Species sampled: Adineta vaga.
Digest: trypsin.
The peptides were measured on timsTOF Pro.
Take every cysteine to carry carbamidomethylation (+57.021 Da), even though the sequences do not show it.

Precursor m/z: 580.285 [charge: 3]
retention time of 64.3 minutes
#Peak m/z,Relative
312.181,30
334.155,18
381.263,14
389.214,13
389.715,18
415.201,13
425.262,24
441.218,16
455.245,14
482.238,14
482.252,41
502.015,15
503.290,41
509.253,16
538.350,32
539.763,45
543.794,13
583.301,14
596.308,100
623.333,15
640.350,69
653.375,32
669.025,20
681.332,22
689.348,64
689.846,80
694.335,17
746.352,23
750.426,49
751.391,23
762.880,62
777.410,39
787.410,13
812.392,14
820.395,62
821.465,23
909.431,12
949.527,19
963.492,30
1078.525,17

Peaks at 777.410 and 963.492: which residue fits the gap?
Observed difference: 186.082. Matching residue: tryptophan (W). Residue mass: 186.079.

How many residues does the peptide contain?
Residues: 13.

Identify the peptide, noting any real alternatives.
VDFWLDWHHTNLR
Probability correct: 99%
Next best: -

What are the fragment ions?
int. FW = 334.155, y6²⁺ = 389.214, int. WLD = 415.201, y7²⁺ = 482.252, y4 = 503.290, y8²⁺ = 539.763, y9²⁺ = 596.308, y5-NH3 = 623.333, y5 = 640.350, y10²⁺ = 689.348, y10²⁺ iso1 = 689.846, y11²⁺ = 762.880, y6 = 777.410, y12²⁺ = 820.395, y7 = 963.492, y8 = 1078.525

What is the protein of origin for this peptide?
Uncharacterized protein (EDS130_LOCUS35186, A0A814U9A0, Adineta ricciae), residues 96 to 108; the same sequence is also encoded elsewhere (other genes: 2).

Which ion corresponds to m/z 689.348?
You are looking at y10²⁺ at m/z 689.348, which corresponds to the last 10 residues (WLDWHHTNLR), charge 2+.